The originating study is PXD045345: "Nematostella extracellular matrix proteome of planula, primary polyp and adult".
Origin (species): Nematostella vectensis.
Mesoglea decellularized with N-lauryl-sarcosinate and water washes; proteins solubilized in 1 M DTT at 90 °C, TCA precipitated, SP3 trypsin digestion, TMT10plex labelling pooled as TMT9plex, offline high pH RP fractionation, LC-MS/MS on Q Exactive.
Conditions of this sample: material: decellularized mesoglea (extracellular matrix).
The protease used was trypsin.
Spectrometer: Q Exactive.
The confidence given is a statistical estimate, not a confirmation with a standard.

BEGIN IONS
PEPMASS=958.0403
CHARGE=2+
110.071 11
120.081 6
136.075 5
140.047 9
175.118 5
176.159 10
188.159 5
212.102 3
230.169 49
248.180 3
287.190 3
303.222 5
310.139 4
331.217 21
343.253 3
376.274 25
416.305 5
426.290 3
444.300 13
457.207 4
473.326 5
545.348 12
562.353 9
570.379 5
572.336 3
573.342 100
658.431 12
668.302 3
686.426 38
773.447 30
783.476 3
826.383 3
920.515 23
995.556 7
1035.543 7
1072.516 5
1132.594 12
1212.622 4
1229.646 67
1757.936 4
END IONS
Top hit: (tmt)-TIEIPPDFPNWK(tmt)
Estimated confidence: 99%
Modifications: a TMT 6/10/11-plex tag on the N-terminus and a TMT 6/10/11-plex tag on K12 | Formula: C86[13C]8H141N17[15N]2O23 | Theoretical neutral mass: 1914.0657 Da | Matched intensity: 85% | Bond coverage: 10 of 11 | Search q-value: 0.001 | From protein: Alanine--glyoxylate aminotransferase (NEMVEDRAFT_v1g112567, A7SBV0) | Species: Nematostella vectensis | Termini: one end was not made by the enzyme
Assigned peaks: 120.081 [Imm-F] | 212.102 [int(PN)] | 230.169 [whole tag] | 303.222 [a1+] | 310.139 [int(PPD)] | 331.217 [b1+] | 376.274 [y1+] | 416.305 [a2+] | 426.290 [b2-H2O+] | 444.300 [b2+] | 457.207 [int(PPDF)] | 545.348 [a3+] | 562.353 [y2+] | 573.342 [b3+] | 658.431 [a4+] | 668.302 [int(PPDFPN)] | 686.426 [b4+] | 773.447 [y4+] | 783.476 [b5+] | 920.515 [y5+] | 995.556 [b7+] | 1035.543 [y6+] | 1132.594 [y7+] | 1212.622 [y8-NH3+] | 1229.646 [y8+]